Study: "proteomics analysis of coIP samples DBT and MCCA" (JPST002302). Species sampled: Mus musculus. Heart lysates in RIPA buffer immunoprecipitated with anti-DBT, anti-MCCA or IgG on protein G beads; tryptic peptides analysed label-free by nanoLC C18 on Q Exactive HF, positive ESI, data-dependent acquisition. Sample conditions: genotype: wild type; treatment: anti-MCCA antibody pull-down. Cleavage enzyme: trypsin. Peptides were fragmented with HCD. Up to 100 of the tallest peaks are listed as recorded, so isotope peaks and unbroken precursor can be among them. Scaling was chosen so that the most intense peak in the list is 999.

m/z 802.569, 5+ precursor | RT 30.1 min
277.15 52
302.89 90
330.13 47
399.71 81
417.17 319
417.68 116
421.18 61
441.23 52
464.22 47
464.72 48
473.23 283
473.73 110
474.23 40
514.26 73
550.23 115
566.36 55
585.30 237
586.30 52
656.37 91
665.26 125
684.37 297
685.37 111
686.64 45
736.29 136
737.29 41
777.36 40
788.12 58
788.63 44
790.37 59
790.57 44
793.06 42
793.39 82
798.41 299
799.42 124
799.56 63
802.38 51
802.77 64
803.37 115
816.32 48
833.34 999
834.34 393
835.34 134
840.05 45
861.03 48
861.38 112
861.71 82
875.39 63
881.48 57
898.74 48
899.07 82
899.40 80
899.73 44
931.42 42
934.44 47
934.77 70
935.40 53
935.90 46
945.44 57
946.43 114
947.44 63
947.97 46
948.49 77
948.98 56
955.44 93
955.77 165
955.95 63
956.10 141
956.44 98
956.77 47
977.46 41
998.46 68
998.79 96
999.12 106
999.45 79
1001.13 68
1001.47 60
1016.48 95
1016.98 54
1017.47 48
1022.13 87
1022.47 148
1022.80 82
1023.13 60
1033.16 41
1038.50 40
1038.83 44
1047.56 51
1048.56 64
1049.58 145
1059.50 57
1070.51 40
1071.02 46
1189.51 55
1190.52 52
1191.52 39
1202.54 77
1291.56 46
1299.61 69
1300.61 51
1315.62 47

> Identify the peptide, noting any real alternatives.
ERVEAVNM(ox)AEGIIHDTETKM(ox)EEFKDQLPADEC(cam)NK
Assignment confidence: almost certain

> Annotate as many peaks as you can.
399.71 b7++
417.17 y7++
417.68 y7++ isotope
421.18 y3+
464.22 b8-H2O++
464.72 b8-NH3++
473.23 b8++
473.73 b8++ isotope
474.23 b8++ 2nd isotope
514.26 b4+
550.23 y4+
585.30 b5+
586.30 b5+ isotope
656.37 a6+
665.26 y5+
684.37 b6+
685.37 b6+ isotope
736.29 y6+
737.29 y6+ isotope
798.41 b7+
799.42 b7+ isotope
816.32 y7-NH3+
833.34 y7+
834.34 y7+ isotope
835.34 y7+ 2nd isotope
861.03 y21+++
861.38 y21+++ isotope
861.71 y21+++ 2nd isotope
898.74 y22+++
899.07 y22+++ isotope
899.40 y22+++ 2nd isotope
899.73 y22+++ 3rd isotope
935.40 y15++
935.90 y15++ isotope
945.44 b8+
946.43 y8+
955.44 y24+++
955.77 y24+++ isotope
956.10 y24+++ 2nd isotope
956.44 y24+++ 3rd isotope
998.46 y25+++
998.79 y25+++ isotope
999.12 y25+++ 2nd isotope
999.45 y25+++ 3rd isotope
1016.48 b9+
1022.13 y26+++
1022.47 y26+++ isotope
1022.80 y26+++ 2nd isotope
1023.13 y26+++ 3rd isotope
1059.50 b27+++
1070.51 b19++
1071.02 b19++ isotope
1189.51 y10+
1190.52 y10+ isotope
1191.52 y10+ 2nd isotope
1202.54 b11+
1299.61 y11-H2O+
1300.61 y11-H2O+ isotope
1315.62 b12+